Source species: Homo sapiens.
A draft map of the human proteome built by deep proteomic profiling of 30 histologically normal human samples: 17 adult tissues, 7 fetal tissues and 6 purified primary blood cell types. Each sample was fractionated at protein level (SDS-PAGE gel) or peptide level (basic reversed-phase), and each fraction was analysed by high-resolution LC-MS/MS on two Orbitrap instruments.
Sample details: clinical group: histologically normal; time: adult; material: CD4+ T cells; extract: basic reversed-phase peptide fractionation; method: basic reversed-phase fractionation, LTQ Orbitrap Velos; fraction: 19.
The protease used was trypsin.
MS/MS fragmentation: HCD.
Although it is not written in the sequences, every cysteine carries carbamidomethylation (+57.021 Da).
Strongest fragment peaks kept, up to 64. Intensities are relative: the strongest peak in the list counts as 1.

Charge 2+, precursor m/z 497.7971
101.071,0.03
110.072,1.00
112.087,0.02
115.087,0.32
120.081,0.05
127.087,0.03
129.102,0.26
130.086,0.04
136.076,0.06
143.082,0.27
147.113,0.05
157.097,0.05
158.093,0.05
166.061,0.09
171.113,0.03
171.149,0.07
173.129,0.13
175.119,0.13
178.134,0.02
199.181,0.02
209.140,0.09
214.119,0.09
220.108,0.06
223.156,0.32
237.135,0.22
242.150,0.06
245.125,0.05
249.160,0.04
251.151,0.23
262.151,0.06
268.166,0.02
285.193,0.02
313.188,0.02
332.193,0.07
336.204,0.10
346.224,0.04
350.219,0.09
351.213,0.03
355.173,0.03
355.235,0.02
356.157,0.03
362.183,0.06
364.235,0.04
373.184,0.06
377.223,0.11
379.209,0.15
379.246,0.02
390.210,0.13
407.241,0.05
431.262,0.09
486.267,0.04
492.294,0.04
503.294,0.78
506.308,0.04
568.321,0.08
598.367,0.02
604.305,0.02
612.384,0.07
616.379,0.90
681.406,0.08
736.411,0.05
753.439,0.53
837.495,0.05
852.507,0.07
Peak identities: 101.071 [imm(Q)], 110.072 [imm(H)], 112.087 [imm(R-NH3)], 115.087 [a1], 143.082 [b1], 158.093 [y1-NH3], 175.119 [y1], 209.140 [VH-CO internal], 223.156 [HI-CO internal], 237.135 [VH internal], 242.150 [b2], 245.125 [y2-NH3], 251.151 [HI internal], 262.151 [y2], 350.219 [VHI internal], 351.213 [a3], 355.235 [IIQ internal], 364.235 [HII internal], 373.184 [y3-NH3], 377.223 [y6++], 379.209 [b3], 390.210 [y3], 486.267 [y4-NH3], 492.294 [b4], 503.294 [y4], 598.367 [y5-H2O], 616.379 [y5], 736.411 [y6-NH3], 753.439 [y6], 852.507 [y7]
Peptide: [Carbamyl]-VVHIIQSR, probability 99%
Formula: C43H75N15O12
Precursor mass error: +7.7 ppm
Intensity explained: 75%
Cleavages seen: 7 of 7
Order not fixed by the main ion series: none